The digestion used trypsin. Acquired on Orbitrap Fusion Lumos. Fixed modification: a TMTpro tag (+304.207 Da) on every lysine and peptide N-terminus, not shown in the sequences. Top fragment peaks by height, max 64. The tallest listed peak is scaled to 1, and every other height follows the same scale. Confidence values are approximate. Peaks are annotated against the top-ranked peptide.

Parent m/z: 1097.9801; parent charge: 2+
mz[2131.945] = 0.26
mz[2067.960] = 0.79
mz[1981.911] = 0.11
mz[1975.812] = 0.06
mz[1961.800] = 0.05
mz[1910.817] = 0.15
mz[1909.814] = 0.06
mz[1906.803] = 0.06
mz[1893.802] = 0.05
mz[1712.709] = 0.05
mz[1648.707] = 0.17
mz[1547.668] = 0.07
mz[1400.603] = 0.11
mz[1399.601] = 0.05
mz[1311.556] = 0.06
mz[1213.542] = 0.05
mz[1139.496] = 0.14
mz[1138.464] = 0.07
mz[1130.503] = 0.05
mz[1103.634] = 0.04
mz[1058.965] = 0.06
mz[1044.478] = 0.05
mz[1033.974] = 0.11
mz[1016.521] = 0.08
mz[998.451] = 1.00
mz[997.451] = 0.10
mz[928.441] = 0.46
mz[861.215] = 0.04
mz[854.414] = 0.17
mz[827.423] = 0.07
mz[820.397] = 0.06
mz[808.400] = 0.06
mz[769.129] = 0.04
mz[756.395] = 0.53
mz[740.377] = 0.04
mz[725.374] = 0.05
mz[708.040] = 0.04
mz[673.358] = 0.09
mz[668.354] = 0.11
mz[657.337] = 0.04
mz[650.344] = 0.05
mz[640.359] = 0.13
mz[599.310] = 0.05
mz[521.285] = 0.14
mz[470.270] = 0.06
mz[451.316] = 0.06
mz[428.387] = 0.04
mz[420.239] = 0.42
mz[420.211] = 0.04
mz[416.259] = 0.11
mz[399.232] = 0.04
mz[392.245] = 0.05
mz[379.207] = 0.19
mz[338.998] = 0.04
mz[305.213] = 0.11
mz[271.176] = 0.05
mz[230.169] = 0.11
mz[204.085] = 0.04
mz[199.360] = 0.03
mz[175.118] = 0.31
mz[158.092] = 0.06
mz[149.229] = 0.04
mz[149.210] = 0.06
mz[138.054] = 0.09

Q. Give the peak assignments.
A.
| m/z | ion |
|---|---|
| 175.118 | y1+ |
| 416.259 | y3+ |
| 673.358 | y5+ |
| 820.397 | y6+ |
| 420.239 | b1+ |
| 521.285 | b2+ |
| 668.354 | b3+ |
| 725.374 | b4+ |
| 854.414 | b5+ |
| 158.092 | y1-NH3+ |
| 271.176 | y2-NH3+ |
| 399.232 | y3-NH3+ |
| 756.395 | y6-CH4SO+ |
| 928.441 | y8-CH4SO+ |
| 1130.503 | y10-CH4SO+ |
| 650.344 | b3-H2O+ |
| 1311.556 | b10-CH4SO+ |
| 392.245 | a1+ |
| 640.359 | a3+ |
| 305.213 | whole tag |

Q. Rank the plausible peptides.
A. {"DTFGEM[Oxidation]SDGDM[Oxidation]QEQLR": 0.99}

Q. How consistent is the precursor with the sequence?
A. With a calculated m/z of 1097.9812, the error comes to -1.0 ppm.

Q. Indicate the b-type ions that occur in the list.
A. b1, b2, b3, b4 and b5.